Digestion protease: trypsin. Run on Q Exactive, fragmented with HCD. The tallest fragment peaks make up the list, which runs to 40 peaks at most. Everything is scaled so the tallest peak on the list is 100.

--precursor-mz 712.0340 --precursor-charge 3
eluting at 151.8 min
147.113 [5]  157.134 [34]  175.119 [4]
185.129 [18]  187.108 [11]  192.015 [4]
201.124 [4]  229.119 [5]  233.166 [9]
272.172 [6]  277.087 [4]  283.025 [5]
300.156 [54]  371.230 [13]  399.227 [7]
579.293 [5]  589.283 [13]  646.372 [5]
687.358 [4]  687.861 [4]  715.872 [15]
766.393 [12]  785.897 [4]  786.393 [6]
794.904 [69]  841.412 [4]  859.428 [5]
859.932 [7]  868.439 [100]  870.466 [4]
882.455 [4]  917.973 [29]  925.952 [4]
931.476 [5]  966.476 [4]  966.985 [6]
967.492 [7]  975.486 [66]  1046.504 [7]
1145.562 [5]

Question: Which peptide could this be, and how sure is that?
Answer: ALDVFGTGASREFHNFIPR [0.99]

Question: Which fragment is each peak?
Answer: y15++ = 868.439, y14++ = 794.904, y17++ = 975.486, b3 = 300.156, a2 = 157.134, y16++ = 917.973, b2 = 185.129, y12++ = 715.872, a4 = 371.230, y13++ = 766.393, y17-H2O++ 13C2 = 967.492, b4 = 399.227, y15-NH3++ = 859.932, y2 = 272.172, y14-NH3++ = 786.393, y17-H2O++ 13C = 966.985, y5 = 646.372, int. LD = 229.119, y15-H2O++ = 859.428, int. LD-CO = 201.124, y1 = 175.119, y11++ 13C = 687.861, y11++ = 687.358, y17-H2O++ = 966.476, y14-H2O++ = 785.897

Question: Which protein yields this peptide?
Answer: Transmembrane protein 135 (Tmem135, Q9CYV5), residues 423 to 441.

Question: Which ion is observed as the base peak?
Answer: Ion y15++ is the peak at m/z 868.439: the last 15 residues (FGTGASREFHNFIPR), charge 2+.

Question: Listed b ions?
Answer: b2, b3 and b4.